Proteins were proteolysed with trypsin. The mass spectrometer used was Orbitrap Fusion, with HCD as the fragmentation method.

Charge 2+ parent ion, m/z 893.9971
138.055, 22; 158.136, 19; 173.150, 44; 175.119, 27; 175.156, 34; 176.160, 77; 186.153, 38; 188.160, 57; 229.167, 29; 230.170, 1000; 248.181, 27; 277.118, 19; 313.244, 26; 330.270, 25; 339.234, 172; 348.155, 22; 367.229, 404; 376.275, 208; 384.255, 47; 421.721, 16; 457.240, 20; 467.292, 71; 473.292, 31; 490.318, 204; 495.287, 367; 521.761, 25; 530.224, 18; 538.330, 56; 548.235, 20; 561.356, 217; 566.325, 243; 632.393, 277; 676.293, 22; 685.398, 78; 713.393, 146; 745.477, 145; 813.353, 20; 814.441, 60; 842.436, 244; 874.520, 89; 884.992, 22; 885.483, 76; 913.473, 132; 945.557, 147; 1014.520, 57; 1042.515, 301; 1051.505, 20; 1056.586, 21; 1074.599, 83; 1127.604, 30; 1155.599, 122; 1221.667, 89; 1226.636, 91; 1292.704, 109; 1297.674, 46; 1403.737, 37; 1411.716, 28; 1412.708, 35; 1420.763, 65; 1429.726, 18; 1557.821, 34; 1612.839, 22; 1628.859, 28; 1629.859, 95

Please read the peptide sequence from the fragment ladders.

A neutral mass of 1785.980 Da follows from the precursor at m/z 893.9971 with charge 2+.

Reading the y ions from the C-terminus, with water plus a proton (19.018) as the start:
y1 376.275: +357.257 = K(+229.16)
y2 490.318: +114.043 = N
y3 561.356: +71.038 = A
y4 632.393: +71.037 = A
y5 745.477: +113.084 = L/I
y6 874.520: +129.043 = E
y7 945.557: +71.037 = A
y8 1074.599: +129.042 = E
y9 1221.667: +147.068 = F
y10 1292.704: +71.037 = A
y11 1420.763: +128.059 = Q
Going from the last y ion to the whole peptide (MH+): 366.22 = H with the terminal +229.16

Reading from the N-terminal end, the b series starts at a proton (1.007):
b1 367.229: +366.222 = H with the terminal +229.16
b2 495.287: +128.058 = Q
b3 566.325: +71.038 = A
b4 713.393: +147.068 = F
b5 842.436: +129.043 = E
b6 913.473: +71.037 = A
b7 1042.515: +129.042 = E
b8 1155.599: +113.084 = L/I
b9 1226.636: +71.037 = A
b10 1297.674: +71.038 = A
b11 1411.716: +114.042 = N
Beyond the last b ion, up to the whole peptide (MH+, less water): 357.26 = K(+229.16)

So the match is (tmt)-HQAFEAEIAANK(tmt), and its mass works out to 1785.978 Da. Note that the steps do not separate L from I.

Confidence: 99%
Peaks accounted for:
230.17  whole tag
277.12  internal FE
339.23  a1
348.16  internal AFE
367.23  b1
376.28  y1
457.24  b6++
467.29  a2
473.29  y2-NH3
490.32  y2
495.29  b2
521.76  b7++
538.33  a3
561.36  y3
566.33  b3
632.39  y4
685.40  a4
713.39  b4
745.48  y5
814.44  a5
842.44  b5
874.52  y6
884.99  prec-H2O++
885.48  prec-NH3++
913.47  b6
945.56  y7
1014.52  a7
1042.52  b7
1056.59  y8-H2O
1074.60  y8
1127.60  a8
1155.60  b8
1221.67  y9
1226.64  b9
1292.70  y10
1297.67  b10
1403.74  y11-NH3
1411.72  b11
1412.71  b11 isotope
1420.76  y11